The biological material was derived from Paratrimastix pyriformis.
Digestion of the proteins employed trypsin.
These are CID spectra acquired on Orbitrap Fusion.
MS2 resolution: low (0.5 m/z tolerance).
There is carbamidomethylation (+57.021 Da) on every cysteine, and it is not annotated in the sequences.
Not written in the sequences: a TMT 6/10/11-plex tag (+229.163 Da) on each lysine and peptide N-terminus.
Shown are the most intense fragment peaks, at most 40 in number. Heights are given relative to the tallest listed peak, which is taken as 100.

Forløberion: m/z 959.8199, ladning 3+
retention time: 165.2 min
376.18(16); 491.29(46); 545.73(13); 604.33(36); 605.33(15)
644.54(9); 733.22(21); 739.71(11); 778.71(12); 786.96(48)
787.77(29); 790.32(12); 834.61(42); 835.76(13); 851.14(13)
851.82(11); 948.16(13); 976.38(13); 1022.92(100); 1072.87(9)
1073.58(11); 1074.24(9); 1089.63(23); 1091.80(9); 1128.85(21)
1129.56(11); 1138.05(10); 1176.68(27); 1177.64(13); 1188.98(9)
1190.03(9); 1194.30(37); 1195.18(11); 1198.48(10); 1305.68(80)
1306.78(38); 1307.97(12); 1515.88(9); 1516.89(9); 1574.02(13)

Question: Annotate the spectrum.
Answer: [(376.18, "y1 +K"), (491.29, "y2 +D"), (604.33, "y3 +L"), (733.22, "y4 +E"), (834.61, "y5 +T"), (786.96, "y11++"), (790.32, "b5"), (976.38, "b6 +W"), (1089.63, "b7 +L"), (1305.68, "b9 +SE"), (1515.88, "b11 +PL"), (1022.92, "b15++"), (1072.87, "b16++ +T"), (1194.30, "b18++ +EL"), (851.82, "y12++ or b12++"), (1176.68, "y8 or b8"), (605.33, "y3 isotope"), (835.76, "y5 isotope"), (1306.78, "b9 isotope"), (1516.89, "b11 isotope")]

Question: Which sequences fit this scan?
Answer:
* SPCTDWLSEPLWDNITELDK (99%)

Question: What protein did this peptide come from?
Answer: Dynein-1-beta heavy chain (PAPYR_7517, A0ABQ8UCW4), residues 327 to 346.

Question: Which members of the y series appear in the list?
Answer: y1, y2, y3, y4, y5 and y11.